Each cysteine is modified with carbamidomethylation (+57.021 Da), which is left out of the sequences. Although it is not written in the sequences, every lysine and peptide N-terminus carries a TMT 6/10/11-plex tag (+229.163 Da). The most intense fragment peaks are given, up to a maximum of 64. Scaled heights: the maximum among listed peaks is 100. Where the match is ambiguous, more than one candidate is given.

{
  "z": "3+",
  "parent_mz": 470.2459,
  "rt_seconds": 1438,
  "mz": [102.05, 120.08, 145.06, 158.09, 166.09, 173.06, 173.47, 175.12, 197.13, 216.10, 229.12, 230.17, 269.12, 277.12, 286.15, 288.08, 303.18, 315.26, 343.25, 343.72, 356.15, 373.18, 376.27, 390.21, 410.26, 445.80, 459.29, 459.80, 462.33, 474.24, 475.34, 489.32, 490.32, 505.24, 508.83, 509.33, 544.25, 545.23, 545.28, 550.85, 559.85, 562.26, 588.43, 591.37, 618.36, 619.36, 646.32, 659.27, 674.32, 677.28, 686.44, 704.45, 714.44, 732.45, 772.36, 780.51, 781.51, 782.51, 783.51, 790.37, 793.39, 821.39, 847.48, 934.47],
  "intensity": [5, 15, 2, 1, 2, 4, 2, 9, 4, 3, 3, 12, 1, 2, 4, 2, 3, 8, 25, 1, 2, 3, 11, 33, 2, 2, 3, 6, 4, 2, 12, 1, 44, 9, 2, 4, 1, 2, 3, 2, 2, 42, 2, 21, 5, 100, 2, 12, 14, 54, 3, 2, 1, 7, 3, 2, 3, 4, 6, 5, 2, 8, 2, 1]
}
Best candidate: IFEIDGDSQR (99%)
Modified residues: only the fixed ones
Chemical formula: C58[13C]4H98N15[15N]O21
Calculated mass: 1407.7197 Da
Mass error: -2.7 ppm
Explained intensity: 79%
Protein's organism: Chaetomium thermophilum
Measured neutral mass: 1407.716 Da
Order not shown by the fragments: none
Marked peaks: 102.05 imm. E, 120.08 imm. F, 145.06 int(DG-CO), 158.09 y1-NH3, 173.06 int(DG), 175.12 y1, 216.10 int(SQ), 229.12 int(ID), 230.17 cleaved tag, 277.12 int(FE), 286.15 y2-NH3, 288.08 int(DGD), 303.18 y2, 315.26 a1, 343.25 b1, 373.18 y3-NH3, 390.21 y3, 462.33 a2, 490.32 b2, 505.24 y4, 544.25 y5-H2O, 545.23 y5-NH3, 562.26 y5, 591.37 a3, 619.36 b3, 659.27 y6-H2O, 677.28 y6, 704.45 a4, 714.44 b4-H2O, 732.45 b4, 772.36 y7-H2O, 790.37 y7, 847.48 b5
Likely co-fragmented peptide: EDAEFLVK [z=3] - 376.27 y1, 474.24 b2, 475.34 y2, 545.28 b3, 588.43 y3, 674.32 b4, 821.39 b5, 934.47 b6

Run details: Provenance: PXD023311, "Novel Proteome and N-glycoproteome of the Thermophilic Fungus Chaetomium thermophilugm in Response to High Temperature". organism=Thermochaetoides thermophila. Sample conditions: strain: CGMCC 3.17990; material: mycelium; medium: CCM medium; time: 3 days growth; temperature: 30, 50 and 55 °C mixed in one TMT set; fraction: 7. The sample was digested using trypsin. Fragmentation by HCD; spectra measured on Q Exactive Plus.